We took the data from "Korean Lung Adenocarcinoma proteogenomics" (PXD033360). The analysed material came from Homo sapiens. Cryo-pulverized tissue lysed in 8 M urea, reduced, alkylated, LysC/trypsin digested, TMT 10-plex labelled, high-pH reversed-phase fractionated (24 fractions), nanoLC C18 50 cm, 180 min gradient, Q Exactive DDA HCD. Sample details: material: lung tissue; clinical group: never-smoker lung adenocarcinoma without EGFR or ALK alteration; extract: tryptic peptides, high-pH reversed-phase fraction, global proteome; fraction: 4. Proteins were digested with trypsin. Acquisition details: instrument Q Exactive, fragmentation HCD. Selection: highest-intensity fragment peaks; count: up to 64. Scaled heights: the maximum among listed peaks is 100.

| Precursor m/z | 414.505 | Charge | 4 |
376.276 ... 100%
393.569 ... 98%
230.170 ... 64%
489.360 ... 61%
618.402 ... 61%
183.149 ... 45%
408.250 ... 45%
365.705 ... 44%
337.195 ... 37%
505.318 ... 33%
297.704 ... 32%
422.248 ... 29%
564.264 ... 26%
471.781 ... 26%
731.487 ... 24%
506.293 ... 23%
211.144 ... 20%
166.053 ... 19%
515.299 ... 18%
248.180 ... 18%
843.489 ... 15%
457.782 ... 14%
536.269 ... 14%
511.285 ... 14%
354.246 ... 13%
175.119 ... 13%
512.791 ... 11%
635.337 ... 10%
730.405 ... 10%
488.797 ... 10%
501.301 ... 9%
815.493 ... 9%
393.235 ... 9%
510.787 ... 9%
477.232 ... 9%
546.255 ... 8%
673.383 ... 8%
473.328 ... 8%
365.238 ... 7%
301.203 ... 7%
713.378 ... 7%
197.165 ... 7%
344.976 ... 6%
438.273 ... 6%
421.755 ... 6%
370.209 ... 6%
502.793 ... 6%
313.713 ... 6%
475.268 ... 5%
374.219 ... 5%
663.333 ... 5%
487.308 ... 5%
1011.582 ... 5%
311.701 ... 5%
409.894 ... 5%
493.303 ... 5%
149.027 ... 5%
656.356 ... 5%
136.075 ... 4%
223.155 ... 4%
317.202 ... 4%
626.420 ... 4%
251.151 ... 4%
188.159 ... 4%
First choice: (tmt)-RTADGIVSHLK(tmt) [firm]
Calculated mass: 1653.9932 Da
Intensity explained: 41%
Backbone bonds with an ion: 7 of 10
Protein match: Protein disulfide-isomerase A3 (PDIA3, P30101)
Protein positions: 119-129
Organism: Homo sapiens
Observed mass: 1653.991 Da
Cleavage: one end was not made by the enzyme
Peak assignments: tag ion = 230.17 | y3^2+ = 313.71 | b4^2+ = 337.20 | b5^2+ = 365.71 | y1 = 376.28 | b6^2+ = 422.25 | b7^2+ = 471.78 | y2 = 489.36 | b8-H2O^2+ = 506.29 | b8^2+ = 515.30 | y3 = 626.42 | b4-NH3 = 656.36 | b4 = 673.38 | b5-NH3 = 713.38 | b5 = 730.41 | a6 = 815.49 | b6 = 843.49 | b8-H2O = 1011.58